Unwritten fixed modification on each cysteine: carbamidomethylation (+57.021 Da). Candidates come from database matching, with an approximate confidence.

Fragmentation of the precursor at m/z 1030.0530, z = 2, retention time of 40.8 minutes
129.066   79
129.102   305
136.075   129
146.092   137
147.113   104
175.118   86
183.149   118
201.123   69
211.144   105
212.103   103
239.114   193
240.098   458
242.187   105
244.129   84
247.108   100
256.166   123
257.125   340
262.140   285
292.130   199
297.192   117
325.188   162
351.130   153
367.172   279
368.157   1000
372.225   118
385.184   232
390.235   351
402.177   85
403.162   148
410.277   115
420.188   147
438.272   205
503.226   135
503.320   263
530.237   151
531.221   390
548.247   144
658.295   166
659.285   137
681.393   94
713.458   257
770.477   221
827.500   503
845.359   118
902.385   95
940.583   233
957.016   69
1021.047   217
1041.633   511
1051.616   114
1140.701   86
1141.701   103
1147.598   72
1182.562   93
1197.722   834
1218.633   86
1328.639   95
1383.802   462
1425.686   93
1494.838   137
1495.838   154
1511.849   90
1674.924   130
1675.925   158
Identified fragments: 147.11 y1 +K, 262.14 y2 +D, 390.24 y3 +K, 503.32 y4 +I, 713.46 y6 +PI, 770.48 y7 +G, 827.50 y8 +G, 940.58 y9 +L, 1041.63 y10 +T, 1140.70 y11 +V, 1197.72 y12 +G, 1383.80 y13 +W, 1511.85 y14 +Q, 1674.92 y15 +Y, 257.13 b2 +QQ, 385.18 b3 +Q, 548.25 b4 +Y, 129.10 y1-H2O, 244.13 y2-H2O, 372.23 y3-H2O, 1494.84 y14-NH3, 239.11 b2-H2O, 240.10 b2-NH3, 367.17 b3-H2O, 368.16 b3-NH3, 530.24 b4-H2O, 531.22 b4-NH3, 658.30 b5-H2O, 659.29 b5-NH3, 845.36 b6-NH3, 902.39 b7-NH3, 1328.64 b12-H2O, 1425.69 b13-H2O, 1021.05 p-H2O++, 183.15 int PI-CO, 201.12 int VT, 211.14 int PI, 212.10 int GGP, 242.19 int IK, 292.13 int QY, 325.19 int LGGP, 420.19 int QQY, 136.08 imm. Y, 1141.70 y11 isotope, 1495.84 y14-NH3 isotope, 1675.93 y15 isotope
Possible sequences:
  QQQYQWGVTLGGPIIKDK (confidence 99%)
Modifications: none; Elemental formula: C94H147N25O27; Error: +0.8 ppm; Intensity explained: 84%; Bond coverage: 15 of 17; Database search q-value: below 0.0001

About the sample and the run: Sample: Prevotella intermedia ATCC 25611 = DSM 20706. Digested with trypsin. The instrument used was Orbitrap Fusion Lumos.